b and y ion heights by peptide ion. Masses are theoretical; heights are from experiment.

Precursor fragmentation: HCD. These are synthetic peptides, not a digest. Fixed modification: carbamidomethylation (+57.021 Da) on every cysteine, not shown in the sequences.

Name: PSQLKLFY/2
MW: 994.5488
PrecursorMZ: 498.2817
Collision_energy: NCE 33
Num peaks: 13
182.081 100 y1
185.092 51 b2
313.151 78 b3
329.150 74 y2
334.211 16 b6^2+
407.745 24 b7^2+
426.235 59 b4
554.330 39 b5
667.414 47 b6
683.413 43 y5
811.471 17 y6
814.482 27 b7
898.503 72 y7

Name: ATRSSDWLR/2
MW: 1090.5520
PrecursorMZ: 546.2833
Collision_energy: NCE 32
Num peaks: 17
173.092 8 b2
175.119 74 y1
288.203 5 y2
329.193 8 b3
402.685 3 b7^2+
416.225 1 b4
459.227 2 b8^2+
460.241 5 y7^2+
474.282 86 y3
503.257 2 b5
510.765 3 y8^2+
589.309 4 y4
618.284 100 b6
676.341 9 y5
763.373 31 y6
804.363 28 b7
917.448 16 b8

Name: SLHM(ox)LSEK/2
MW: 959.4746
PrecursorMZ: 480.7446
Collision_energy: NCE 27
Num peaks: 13
147.113 17 y1
201.123 13 b2
276.155 4 y2
338.182 16 b3
363.187 8 y3
380.687 100 y6^2+
437.229 9 y7^2+
476.271 8 y4
485.218 7 b4
598.302 7 b5
623.307 20 y5
760.366 40 y6
814.376 7 b7

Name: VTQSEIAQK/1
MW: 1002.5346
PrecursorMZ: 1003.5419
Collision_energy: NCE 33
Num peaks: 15
147.113 11 y1
201.123 6 b2
275.171 21 y2
329.182 24 b3
346.208 100 y3
416.214 25 b4
459.293 71 y4
545.257 66 b5
588.335 23 y5
658.341 42 b6
675.367 40 y6
729.378 30 b7
803.426 13 y7
857.436 10 b8
904.473 17 y8

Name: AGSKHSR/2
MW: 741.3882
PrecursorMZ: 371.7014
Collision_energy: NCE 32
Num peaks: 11
129.066 10 b2
175.119 18 y1
216.098 2 b3
262.151 27 y2
264.156 9 y4^2+
307.672 16 y5^2+
336.183 39 y6^2+
399.210 100 y3
527.305 19 y4
614.337 17 y5
671.358 17 y6

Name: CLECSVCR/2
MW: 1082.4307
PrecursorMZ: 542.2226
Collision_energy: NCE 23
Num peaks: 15
175.119 7 y1
274.122 47 b2
335.150 14 y2
403.165 24 b3
405.665 4 y6^2+
434.218 6 y3
462.207 3 y7^2+
521.250 20 y4
563.195 6 b4
650.227 2 b5
681.281 46 y5
749.296 2 b6
810.323 100 y6
909.326 2 b7
923.407 7 y7

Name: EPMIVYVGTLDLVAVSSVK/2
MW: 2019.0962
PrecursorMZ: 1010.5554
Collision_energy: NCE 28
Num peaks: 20
147.113 10 y1
227.103 15 b2
246.181 10 y2
358.143 13 b3
420.245 15 y4
471.227 23 b4
519.314 11 y5
570.296 23 b5
590.351 20 y6
689.419 11 y7
733.359 20 b6
802.503 10 y8
832.427 14 b7
917.530 15 y9
1030.614 9 y10
1131.662 17 y11
1188.683 100 y12
1287.752 50 y13
1450.815 53 y14
1549.884 31 y15

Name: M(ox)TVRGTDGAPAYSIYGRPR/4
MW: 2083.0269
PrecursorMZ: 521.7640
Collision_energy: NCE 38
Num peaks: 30
175.119 14 y1
249.090 2 b2
272.172 10 y2
324.682 4 y5^2+
381.224 7 y6^2+
389.182 1 b7^2+
393.880 24 y10^3+
417.692 3 b8^2+
424.741 22 y7^2+
485.294 7 y4
504.260 5 b4
506.272 55 y8^2+
541.791 74 y9^2+
579.632 4 y16^3+
590.317 100 y10^2+
612.655 13 y17^3+
625.836 4 y11^2+
646.338 7 y18^3+
648.358 17 y5
654.346 12 y12^2+
662.329 2 b6
711.860 2 y13^2+
761.442 4 y6
777.356 7 b7
790.894 3 y15^2+
834.377 18 b8
848.474 11 y7
905.415 8 b9
1011.537 6 y8
1082.574 2 y9